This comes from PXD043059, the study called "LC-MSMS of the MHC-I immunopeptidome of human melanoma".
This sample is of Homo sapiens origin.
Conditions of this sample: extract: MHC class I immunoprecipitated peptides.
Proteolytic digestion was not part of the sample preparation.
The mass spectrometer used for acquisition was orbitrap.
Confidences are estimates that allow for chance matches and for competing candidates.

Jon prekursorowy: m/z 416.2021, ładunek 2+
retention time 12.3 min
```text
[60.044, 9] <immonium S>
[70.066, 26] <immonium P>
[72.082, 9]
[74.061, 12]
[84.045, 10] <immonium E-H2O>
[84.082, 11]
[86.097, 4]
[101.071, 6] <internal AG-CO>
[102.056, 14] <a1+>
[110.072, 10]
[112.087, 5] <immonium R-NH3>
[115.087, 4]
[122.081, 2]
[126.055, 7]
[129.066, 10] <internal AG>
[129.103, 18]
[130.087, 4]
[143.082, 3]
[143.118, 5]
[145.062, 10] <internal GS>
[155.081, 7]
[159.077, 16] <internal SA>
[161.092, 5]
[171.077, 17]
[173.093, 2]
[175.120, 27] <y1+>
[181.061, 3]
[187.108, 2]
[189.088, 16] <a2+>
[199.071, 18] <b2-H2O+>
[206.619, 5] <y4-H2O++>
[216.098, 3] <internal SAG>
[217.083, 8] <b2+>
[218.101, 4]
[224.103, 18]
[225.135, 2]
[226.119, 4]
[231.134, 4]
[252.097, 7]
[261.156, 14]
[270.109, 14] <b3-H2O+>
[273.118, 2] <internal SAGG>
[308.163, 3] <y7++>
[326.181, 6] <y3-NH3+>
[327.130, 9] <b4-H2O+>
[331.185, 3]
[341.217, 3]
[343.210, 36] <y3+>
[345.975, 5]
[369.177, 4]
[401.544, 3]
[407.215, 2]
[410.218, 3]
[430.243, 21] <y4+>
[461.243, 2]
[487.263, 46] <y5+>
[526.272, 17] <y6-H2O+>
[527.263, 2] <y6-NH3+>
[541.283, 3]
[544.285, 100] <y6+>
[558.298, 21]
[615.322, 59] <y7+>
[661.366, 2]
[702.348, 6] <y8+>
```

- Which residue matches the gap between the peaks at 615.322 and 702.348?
  A difference of 87.026 is observed; it matches serine (S), residue mass 87.032.

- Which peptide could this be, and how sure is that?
  ESAGGSPAR (0.99)

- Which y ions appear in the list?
  y1, y3, y4, y5, y6, y7 and y8.

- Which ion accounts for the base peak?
  The identity of the m/z 544.285 peak is y6+: the last 6 residues (GGSPAR), charge 1+.